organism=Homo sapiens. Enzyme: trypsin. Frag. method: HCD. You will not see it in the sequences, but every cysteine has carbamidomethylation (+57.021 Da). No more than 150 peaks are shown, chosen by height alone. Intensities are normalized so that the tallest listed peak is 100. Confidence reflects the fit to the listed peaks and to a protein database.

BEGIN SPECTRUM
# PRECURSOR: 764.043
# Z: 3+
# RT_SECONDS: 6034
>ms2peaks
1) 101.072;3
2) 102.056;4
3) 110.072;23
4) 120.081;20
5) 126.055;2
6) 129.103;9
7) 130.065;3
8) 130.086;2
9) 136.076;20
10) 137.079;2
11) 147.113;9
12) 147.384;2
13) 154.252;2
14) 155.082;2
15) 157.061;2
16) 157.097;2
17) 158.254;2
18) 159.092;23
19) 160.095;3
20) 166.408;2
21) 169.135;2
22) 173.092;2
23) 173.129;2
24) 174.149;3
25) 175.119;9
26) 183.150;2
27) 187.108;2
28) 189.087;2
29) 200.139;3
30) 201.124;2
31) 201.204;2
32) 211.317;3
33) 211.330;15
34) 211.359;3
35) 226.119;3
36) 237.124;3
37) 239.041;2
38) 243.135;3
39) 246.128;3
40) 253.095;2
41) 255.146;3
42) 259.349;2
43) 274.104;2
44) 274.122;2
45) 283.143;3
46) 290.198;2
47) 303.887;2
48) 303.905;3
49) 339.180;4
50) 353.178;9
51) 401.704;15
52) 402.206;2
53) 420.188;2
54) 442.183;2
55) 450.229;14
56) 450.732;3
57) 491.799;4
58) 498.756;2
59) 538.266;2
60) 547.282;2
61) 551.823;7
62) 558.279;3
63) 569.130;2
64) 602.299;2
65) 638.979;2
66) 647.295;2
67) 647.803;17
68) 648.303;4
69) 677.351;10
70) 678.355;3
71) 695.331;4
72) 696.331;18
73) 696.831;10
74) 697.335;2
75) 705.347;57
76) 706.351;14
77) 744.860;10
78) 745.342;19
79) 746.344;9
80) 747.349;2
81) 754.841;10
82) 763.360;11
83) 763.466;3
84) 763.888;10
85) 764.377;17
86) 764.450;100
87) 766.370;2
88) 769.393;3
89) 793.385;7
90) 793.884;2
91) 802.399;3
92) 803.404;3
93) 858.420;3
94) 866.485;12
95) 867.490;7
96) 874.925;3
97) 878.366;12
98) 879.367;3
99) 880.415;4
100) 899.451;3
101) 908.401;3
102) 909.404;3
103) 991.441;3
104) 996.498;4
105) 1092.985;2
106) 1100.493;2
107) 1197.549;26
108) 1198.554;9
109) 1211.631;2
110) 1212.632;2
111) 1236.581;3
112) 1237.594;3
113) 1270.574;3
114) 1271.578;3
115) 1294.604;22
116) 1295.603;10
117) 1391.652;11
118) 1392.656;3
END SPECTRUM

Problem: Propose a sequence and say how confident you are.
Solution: RQSWFPPPPPGYNASSSTGTR (99%)

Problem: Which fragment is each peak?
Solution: 175.119 y1; 695.331 y7; 766.370 y8; 880.415 y9; 1100.493 y11; 1197.549 y12; 1294.604 y13; 647.803 y13++; 1391.652 y14; 696.331 y14++; 744.860 y15++; 793.385 y16++; 558.279 b4; 705.347 b5; 353.178 b5++; 802.399 b6; 401.704 b6++; 899.451 b7; 450.229 b7++; 996.498 b8; 498.756 b8++; 547.282 b9++; 677.351 a5; 155.082 int. PG; 189.087 int. ST; 101.072 Q immonium; 120.081 F immonium; 136.076 Y immonium; 159.092 W immonium; 137.079 Y immonium isotope; 160.095 W immonium isotope; 402.206 b6++ isotope; 450.732 b7++ isotope; 648.303 y13++ isotope; 678.355 a5 isotope; 696.831 y14++ isotope; 697.335 y14++ 2nd isotope; 706.351 b5 isotope; 793.884 y16++ isotope; 1198.554 y12 isotope; 1295.603 y13 isotope; 1392.656 y14 isotope

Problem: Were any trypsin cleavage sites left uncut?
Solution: Yes, 1: after R1.